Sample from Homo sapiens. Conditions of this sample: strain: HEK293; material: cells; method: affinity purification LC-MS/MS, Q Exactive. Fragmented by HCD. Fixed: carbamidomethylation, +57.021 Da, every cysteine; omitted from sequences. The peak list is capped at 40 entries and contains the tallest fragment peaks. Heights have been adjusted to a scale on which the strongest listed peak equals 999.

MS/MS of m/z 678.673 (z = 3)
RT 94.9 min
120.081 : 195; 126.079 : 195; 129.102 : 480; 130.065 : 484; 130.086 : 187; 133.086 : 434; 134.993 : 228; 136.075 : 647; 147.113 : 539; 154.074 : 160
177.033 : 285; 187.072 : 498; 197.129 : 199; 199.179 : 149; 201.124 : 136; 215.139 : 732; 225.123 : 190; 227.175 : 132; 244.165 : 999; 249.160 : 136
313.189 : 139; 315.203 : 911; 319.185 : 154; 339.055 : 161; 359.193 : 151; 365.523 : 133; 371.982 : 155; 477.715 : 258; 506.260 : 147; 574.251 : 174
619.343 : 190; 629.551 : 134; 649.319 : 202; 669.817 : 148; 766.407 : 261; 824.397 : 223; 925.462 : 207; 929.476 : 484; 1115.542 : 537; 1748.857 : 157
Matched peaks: 120.08 -> imm F | 129.10 -> y1-H2O | 130.09 -> y1-NH3 | 136.08 -> imm Y | 147.11 -> y1 | 244.17 -> y2 | 359.19 -> y3 | 506.26 -> y4 | 619.34 -> y5 | 766.41 -> y6 | 929.48 -> y7 | 1115.54 -> y9
Suggested sequence: [+42.0106]-ETLYKELGEYFLFDPK 98%
Molecular formula: C98H140N18O29
Monoisotopic mass: 2033.0034 Da
Bond coverage: 8 of 15
Protein's organism: Homo sapiens
Residues whose order the peaks leave open: E1-L7, G8-E9